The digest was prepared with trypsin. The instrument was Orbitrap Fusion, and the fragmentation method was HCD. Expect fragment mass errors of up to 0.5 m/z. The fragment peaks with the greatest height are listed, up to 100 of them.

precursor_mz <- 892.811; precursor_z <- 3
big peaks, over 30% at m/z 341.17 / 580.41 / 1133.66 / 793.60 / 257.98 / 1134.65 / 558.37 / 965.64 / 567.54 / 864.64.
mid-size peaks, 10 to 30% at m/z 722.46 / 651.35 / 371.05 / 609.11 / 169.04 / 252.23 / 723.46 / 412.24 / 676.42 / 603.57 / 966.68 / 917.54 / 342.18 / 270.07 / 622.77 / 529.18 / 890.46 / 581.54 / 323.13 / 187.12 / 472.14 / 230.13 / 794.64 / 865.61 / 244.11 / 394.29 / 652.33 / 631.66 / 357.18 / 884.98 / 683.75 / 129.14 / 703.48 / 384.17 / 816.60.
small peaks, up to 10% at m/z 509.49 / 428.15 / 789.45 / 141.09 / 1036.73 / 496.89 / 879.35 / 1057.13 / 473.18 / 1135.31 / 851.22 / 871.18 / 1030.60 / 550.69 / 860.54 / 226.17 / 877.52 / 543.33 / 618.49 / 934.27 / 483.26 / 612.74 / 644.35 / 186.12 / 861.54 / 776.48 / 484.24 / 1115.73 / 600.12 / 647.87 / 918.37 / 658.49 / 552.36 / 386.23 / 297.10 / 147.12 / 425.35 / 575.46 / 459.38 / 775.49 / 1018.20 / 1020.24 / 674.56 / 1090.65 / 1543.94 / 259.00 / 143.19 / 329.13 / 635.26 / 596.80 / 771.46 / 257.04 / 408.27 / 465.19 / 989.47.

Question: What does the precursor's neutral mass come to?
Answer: 2675.411 Da = 3 × (m/z − 1.00728).

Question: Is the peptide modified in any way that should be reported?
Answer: Nope.

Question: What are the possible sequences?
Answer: AWLTGFLAGLDAAAGQPATAAAAPAAPPK, 0.99

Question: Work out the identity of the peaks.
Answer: 129.14 [y1-H2O]; 147.12 [y1]; 226.17 [y2-H2O]; 230.13 [a2]; 244.11 [y2]; 257.98 [b2]; 341.17 [y3]; 394.29 [y4-H2O]; 412.24 [y4]; 472.14 [b4]; 529.18 [b5]; 567.54 [y13 2+]; 580.41 [y6]; 581.54 [y6 13C]; 631.66 [y14 2+]; 651.35 [y7]; 652.33 [y7 13C]; 658.49 [b6-H2O]; 676.42 [b6]; 722.46 [y8]; 771.46 [b7-H2O]; 775.49 [y9-H2O]; 776.48 [y9-NH3]; 789.45 [b7]; 793.60 [y9]; 794.64 [y9 13C]; 860.54 [b8]; 864.64 [y10]; 865.61 [y10 13C]; 917.54 [b9]; 918.37 [b9 13C]; 965.64 [y11]; 966.68 [y11 13C]; 1030.60 [b10]; 1036.73 [y12]; 1115.73 [y13-H2O]; 1133.66 [y13]; 1134.65 [y13 13C]; 1543.94 [b16]

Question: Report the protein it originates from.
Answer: Sulfite reductase [NADPH] flavoprotein alpha-component (cysJ, A0A2N9ASB8), residues 38 to 66; number of other genes with the same peptide: 1.

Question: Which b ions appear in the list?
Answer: b2, b4, b5, b6, b7, b8, b9, b10 and b16.

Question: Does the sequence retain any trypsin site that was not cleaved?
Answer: None.